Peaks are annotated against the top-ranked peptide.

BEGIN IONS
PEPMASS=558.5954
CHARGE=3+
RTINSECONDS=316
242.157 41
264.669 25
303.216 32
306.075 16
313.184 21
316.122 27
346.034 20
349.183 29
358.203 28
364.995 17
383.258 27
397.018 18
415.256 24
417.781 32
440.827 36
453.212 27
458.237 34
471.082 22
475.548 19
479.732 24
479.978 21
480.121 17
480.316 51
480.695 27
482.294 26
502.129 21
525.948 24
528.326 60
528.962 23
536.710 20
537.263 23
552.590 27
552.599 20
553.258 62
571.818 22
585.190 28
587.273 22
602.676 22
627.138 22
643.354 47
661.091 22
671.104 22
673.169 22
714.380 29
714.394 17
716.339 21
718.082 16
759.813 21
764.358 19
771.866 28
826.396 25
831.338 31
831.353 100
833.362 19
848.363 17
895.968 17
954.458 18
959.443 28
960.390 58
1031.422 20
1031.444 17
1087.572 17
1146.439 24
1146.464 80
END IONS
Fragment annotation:
528.33,y4+
264.67,y4++
643.35,y5+
714.39,y6+
479.73,y8++
458.24,b4+
587.27,b5+
831.35,b7+
960.39,b8+
480.70,b8++
1031.42,b9+
1146.46,b10+
764.36,b13++
349.18,y6-NH3++
826.40,y7-NH3+
552.59,parent-H2O+++
First choice: RTAEEEDEADPKRQ (firm)
Precursor mass error: -0.5 ppm
Matched intensity: 34%
Cleavages seen: 8 of 13
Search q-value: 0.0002
Source protein: Parathymosin (Ptms, Q9D0J8)
Species: Mus musculus
Stretches of unproven order: R1-E4, P11-R13

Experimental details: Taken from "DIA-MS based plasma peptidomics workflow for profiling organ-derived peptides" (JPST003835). Organism of origin: Mus musculus. Experimental condition: material: liver; extract: endogenous peptide extract. Digestion enzyme: none used. Instrument | timsTOF HT.